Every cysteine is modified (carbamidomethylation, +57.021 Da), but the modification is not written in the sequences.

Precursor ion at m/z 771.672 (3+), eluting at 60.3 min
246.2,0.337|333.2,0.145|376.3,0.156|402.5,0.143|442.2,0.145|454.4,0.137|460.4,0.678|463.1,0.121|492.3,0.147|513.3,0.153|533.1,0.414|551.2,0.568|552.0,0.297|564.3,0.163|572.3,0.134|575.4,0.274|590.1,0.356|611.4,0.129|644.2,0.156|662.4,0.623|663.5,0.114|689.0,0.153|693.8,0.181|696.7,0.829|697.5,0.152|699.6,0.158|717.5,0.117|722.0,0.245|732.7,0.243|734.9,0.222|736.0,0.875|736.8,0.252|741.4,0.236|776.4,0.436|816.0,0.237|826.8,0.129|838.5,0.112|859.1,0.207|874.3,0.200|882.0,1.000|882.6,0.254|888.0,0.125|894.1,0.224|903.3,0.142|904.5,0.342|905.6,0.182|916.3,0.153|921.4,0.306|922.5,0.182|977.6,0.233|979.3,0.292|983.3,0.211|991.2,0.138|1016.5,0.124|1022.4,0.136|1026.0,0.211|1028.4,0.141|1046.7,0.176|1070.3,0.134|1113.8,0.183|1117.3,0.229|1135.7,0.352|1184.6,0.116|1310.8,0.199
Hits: {"GM[Oxidation]GAW[Dioxidation]PSWTLNCQNSDTLAR": "good"}
Mods: oxidation on M2 and dioxidation on W5
Formula: C96H145N29O34S2
Intensity explained: 47%
Cleavages seen: 12 of 19
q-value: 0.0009
Observed mass: 2311.994 Da
Order taken from the database: G1-A4, P6-W8, N11-C12, T17-L18
Marked peaks: y15(2+) = 882.0, y12(2+) or b12-H2O(2+) = 696.7, y4 = 460.4, y6 = 662.4, b5 = 551.2, y7 = 776.4, y9(2+) or b5-H2O = 533.1, y10(2+) = 590.1, b10 = 1135.7, y8 = 904.5, y2 = 246.2, b8 = 921.4, y5 = 575.4, y8+i = 905.6, b8+i = 922.5, b4 = 333.2, y16(2+) = 991.2, b9 = 1022.4, b19(2+) = 1070.3, y6+i = 663.5

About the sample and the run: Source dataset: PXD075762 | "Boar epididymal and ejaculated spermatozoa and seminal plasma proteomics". Sample: Sus scrofa domesticus. The sample: strain: Pietrain; material: ejaculated spermatozoa; health: mature fertile; fraction: gel band 18; extract: SDS extraction, SDS-PAGE in-gel tryptic digest. The protease used was trypsin. Fragment spectra were generated by CID and measured on LTQ Orbitrap Velos. The fragment scans are low resolution (about ±0.5 m/z).